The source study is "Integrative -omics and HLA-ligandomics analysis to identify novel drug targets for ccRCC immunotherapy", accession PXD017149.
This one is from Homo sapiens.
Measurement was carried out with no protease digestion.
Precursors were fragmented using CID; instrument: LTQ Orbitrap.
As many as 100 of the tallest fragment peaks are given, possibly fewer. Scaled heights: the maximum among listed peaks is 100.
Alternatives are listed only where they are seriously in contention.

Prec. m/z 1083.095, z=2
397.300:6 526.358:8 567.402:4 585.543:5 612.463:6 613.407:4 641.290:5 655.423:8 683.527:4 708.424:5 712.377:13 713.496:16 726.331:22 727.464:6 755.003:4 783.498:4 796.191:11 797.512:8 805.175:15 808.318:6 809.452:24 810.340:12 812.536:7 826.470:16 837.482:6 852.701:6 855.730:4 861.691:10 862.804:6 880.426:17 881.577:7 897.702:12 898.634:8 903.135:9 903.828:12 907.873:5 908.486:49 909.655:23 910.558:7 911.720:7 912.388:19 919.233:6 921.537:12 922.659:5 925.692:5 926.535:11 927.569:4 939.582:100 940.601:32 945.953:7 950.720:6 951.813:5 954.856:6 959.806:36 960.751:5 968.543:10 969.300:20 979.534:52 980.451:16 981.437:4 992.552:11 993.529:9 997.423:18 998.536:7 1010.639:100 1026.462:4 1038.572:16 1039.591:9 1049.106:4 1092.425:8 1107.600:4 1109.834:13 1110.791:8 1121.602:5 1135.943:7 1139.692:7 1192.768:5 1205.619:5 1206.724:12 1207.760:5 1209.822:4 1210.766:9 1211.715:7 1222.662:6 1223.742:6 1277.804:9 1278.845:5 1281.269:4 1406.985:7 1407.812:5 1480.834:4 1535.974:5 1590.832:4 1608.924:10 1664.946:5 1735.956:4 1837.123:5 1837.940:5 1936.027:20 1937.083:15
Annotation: 1837.940: y17 | 939.582: b8 | 1010.639: b9 | 1206.724: b11 | 1277.804: b12 | 1664.946: b15 | 1735.956: b16 | 1936.027: b18 | 968.543: b18^2+ | 809.452: b7-17 | 940.601: b8 isotope
Peptide candidates:
1. [Acetyl]-ATLKEKLIAPVAEEEATVPN (0.90)
PTMs: acetylation on the N-terminus
Elemental formula: C96H161N23O33
Calculated monoisotopic mass: 2164.1627 Da
Intensity explained: 28%
Bond coverage: 8 of 19
Taxon: Homo sapiens
Precursor neutral mass: 2164.175 Da
Order taken from the database: A1-L3, K4-I8, P10-V11, T17-V18, P19-N20